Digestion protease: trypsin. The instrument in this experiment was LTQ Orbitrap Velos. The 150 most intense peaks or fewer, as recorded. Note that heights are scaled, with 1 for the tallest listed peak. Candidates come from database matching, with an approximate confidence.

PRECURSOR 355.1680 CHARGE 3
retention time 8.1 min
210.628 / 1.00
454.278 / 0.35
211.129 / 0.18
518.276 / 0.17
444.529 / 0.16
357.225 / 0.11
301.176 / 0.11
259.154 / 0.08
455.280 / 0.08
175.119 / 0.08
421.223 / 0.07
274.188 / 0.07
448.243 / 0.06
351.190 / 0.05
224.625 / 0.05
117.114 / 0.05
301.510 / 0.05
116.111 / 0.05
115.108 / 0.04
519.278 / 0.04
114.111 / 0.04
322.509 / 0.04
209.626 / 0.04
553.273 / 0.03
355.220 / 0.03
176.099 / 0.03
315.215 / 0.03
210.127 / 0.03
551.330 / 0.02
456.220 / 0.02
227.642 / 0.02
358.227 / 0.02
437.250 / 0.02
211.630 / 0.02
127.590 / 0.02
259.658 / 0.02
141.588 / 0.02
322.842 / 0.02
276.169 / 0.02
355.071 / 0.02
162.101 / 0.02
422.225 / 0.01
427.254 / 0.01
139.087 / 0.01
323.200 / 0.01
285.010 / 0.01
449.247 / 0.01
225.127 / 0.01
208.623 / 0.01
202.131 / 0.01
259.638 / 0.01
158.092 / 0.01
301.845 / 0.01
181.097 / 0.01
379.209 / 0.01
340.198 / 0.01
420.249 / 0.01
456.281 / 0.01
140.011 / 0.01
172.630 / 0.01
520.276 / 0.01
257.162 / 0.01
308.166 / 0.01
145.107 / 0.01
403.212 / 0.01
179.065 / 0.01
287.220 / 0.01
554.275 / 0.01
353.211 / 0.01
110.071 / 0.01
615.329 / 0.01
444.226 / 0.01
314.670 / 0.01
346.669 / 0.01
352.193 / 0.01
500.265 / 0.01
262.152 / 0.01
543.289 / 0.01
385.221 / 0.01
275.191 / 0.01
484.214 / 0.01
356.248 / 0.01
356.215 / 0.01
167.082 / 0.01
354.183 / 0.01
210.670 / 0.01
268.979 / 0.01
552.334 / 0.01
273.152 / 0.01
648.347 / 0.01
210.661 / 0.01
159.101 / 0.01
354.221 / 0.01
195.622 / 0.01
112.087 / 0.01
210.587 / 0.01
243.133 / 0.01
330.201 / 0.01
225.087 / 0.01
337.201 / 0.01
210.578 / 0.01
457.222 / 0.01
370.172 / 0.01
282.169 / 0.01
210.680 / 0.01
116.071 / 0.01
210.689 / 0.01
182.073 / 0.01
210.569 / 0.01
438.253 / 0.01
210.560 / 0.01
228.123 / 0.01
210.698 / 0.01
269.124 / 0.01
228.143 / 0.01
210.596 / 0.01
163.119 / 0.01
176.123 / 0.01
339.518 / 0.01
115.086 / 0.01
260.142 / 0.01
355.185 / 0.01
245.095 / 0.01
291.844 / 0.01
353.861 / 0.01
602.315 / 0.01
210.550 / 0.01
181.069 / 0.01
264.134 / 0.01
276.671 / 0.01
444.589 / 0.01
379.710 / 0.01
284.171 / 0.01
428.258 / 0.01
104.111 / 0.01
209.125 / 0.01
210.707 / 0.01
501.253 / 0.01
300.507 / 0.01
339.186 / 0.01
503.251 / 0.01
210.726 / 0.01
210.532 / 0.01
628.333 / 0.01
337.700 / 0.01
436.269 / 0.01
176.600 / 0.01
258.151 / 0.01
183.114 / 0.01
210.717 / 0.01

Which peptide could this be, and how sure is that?
[+144.1021]-HS[+79.9663]PPM[+15.9949]VR (near certain, 99%)

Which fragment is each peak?
110.071: H immonium | 112.087: R-NH3 immonium | 114.111: tag reporter | 115.108: tag reporter | 116.111: tag reporter | 117.114: tag reporter | 141.588: b1++ | 145.107: tag ion | 158.092: y1-NH3 | 175.119: y1 | 176.099: b2-H3PO4++ | 176.123: y1 13C | 176.600: b2-H3PO4++ 13C | 224.625: b3-H3PO4++ | 225.087: b2++ | 225.127: b3-H3PO4++ 13C | 257.162: y2-NH3 | 273.152: b4-H3PO4++ | 274.188: y2 | 275.191: y2 13C | 276.169: y5-CH4SO++ | 276.671: y5-CH4SO++ 13C | 282.169: b1 | 308.166: y5++ | 322.509: parent-H3PO4+++ | 322.842: parent-H3PO4+++ 13C | 346.669: b5-H3PO4++ | 351.190: b2-H3PO4 | 352.193: b2-H3PO4 13C | 357.225: y3-CH4SO | 358.227: y3-CH4SO 13C | 403.212: y3-H2O | 421.223: y3 | 422.225: y3 13C | 448.243: b3-H3PO4 | 449.247: b3-H3PO4 13C | 454.278: y4-CH4SO | 455.280: y4-CH4SO 13C | 456.281: y4-CH4SO 13C2 | 500.265: y4-H2O | 501.253: y4-NH3 | 518.276: y4 | 519.278: y4 13C | 520.276: y4 13C2 | 551.330: y5-CH4SO | 552.334: y5-CH4SO 13C | 615.329: y5